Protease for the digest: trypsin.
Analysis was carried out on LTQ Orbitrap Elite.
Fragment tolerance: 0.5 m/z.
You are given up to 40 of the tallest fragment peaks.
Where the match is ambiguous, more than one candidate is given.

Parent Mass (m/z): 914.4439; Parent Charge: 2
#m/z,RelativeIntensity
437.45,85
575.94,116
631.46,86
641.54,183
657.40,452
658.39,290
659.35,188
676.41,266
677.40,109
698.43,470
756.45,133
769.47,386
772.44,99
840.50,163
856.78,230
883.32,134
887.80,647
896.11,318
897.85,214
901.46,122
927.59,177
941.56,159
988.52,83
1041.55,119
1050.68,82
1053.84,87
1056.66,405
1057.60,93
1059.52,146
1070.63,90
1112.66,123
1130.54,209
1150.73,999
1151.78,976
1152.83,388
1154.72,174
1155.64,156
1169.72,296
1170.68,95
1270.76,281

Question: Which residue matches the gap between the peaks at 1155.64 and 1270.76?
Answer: Difference 115.12, in line with aspartate (D) (residue mass 115.03).

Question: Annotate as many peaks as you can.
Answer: y(3) = 437.45 | y(5) = 641.54 | y(6) = 698.43 | y(7) = 769.47 | y(8) = 840.50 | y(9) = 941.56 | y(10) = 1056.66 | y(11) = 1155.64 | y(12) = 1270.76 | b(7) = 772.44 | b(9) = 988.52 | b(10) = 1059.52 | b(11) = 1130.54 | b(10)-H2O = 1041.55 | b(11)-H2O = 1112.66 | y(10) isotope = 1057.60

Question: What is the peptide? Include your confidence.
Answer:
- SEDLLDVDTAAGGFQQR(+6.02) (confidence 0.99)